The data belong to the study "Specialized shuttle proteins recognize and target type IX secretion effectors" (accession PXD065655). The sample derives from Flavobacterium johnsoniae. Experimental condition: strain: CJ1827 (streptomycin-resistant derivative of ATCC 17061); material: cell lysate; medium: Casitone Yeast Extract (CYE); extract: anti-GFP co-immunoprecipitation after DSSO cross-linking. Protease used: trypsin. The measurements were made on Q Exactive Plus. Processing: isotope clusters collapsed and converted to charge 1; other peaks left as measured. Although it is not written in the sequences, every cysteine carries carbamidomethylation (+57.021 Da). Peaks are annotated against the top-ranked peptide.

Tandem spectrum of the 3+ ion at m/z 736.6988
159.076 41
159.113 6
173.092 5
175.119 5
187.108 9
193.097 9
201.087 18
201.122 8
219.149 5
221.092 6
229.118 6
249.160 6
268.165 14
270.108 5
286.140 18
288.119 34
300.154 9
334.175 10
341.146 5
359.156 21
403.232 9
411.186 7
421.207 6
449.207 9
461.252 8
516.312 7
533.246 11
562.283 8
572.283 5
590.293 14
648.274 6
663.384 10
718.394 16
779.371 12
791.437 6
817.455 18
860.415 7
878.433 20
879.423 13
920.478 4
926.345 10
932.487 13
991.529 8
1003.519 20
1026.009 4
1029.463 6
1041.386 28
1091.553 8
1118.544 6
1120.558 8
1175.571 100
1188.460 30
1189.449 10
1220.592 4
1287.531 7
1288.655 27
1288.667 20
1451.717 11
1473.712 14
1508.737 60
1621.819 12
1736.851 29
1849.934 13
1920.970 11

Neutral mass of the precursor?
Computed: 2207.075 Da. Method: (m/z − 1.00728) × 3.

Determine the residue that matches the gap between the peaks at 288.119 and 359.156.
Spacing 71.037 -> alanine (A), residue mass 71.037.

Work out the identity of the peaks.
461.25 -> y3 +WQK | 590.29 -> y4 +E | 718.39 -> y5 +K | 817.46 -> y6 +V | 932.49 -> y7 +D | 1003.52 -> y8 +A | 1118.54 -> y9 +D | 1175.57 -> y10 +G | 1288.66 -> y11 +L | 1451.72 -> y12 +Y | 1508.74 -> y13 +G | 1621.82 -> y14 +L | 1736.85 -> y15 +D | 1849.93 -> y16 +L | 1920.97 -> y17 +A | 159.08 -> b2 +SA | 288.12 -> b3 +E | 359.16 -> b4 +A | 572.28 -> y4-H2O | 860.42 -> y15-NH3++ | 270.11 -> b3-H2O | 341.15 -> b4-H2O | 173.09 -> int(AE-CO) | 193.10 -> int(GY-CO) | 201.09 -> int(AE) | 201.12 -> int(LD-CO) | 221.09 -> int(GY) | 229.12 -> int(LD) | 286.14 -> int(DLG) | 300.15 -> int(ALD) | 334.18 -> int(LGY)

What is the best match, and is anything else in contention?
SAEALDLGYLGDADVKEWQK
Assignment confidence: 0.99

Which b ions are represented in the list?
b2, b3 and b4.